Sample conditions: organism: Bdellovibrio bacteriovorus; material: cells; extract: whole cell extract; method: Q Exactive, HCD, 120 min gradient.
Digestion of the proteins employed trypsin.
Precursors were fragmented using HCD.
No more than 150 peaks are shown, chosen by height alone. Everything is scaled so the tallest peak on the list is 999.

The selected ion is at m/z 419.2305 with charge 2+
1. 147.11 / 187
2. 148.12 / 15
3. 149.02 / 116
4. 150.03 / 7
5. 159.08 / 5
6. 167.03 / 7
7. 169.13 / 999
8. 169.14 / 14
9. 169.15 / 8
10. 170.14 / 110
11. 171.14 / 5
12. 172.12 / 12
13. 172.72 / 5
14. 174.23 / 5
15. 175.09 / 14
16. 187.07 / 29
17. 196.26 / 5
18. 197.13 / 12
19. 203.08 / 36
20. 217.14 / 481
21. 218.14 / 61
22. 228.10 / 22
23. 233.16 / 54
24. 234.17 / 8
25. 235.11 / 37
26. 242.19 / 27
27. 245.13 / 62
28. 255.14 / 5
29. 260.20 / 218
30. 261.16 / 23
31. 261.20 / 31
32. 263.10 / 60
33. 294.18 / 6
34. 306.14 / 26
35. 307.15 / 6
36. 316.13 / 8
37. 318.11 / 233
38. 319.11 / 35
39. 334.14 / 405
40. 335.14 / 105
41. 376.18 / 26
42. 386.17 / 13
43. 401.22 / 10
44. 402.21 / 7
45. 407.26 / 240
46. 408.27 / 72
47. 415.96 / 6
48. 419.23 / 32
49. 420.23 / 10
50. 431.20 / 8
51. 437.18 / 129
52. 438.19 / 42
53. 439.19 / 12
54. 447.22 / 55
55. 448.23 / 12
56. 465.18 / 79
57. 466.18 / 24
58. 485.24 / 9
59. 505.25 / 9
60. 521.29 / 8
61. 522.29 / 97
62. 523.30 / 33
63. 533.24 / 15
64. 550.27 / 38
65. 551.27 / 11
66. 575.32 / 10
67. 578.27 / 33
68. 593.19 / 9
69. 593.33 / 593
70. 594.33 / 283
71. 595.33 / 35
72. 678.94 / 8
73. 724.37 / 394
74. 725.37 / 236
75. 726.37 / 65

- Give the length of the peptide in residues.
  The peptide is 7 residues long.

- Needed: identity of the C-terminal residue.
  That is lysine (K).

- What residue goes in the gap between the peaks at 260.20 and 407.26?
  With a residue mass of 147.07, phenylalanine (F) matches the gap of 147.06.

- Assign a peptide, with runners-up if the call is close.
  - LMADFLK: 0.99

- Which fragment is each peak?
  y1	147.11
y1 13C	148.12
int(AD-CO)	159.08
int(MA-CO)	175.09
int(AD)	187.07
int(MA)	203.08
a2	217.14
a2 13C	218.14
int(FL-CO)	233.16
int(FL-CO) 13C	234.17
int(DF-CO)	235.11
y2-H2O	242.19
b2	245.13
y2	260.20
int(FL)	261.16
y2 13C	261.20
int(DF)	263.10
int(MAD)	318.11
int(MAD) 13C	319.11
int(ADF)	334.14
int(ADF) 13C	335.14
int(DFL)	376.18
y3	407.26
y3 13C	408.27
p++	419.23
b4	431.20
int(ADFL)	447.22
int(ADFL) 13C	448.23
int(MADF)	465.18
int(MADF) 13C	466.18
y4	522.29
y4 13C	523.30
a5	550.27
a5 13C	551.27
y5-H2O	575.32
b5	578.27
y5	593.33
y5 13C	594.33
y5 13C2	595.33
y6	724.37
y6 13C	725.37
y6 13C2	726.37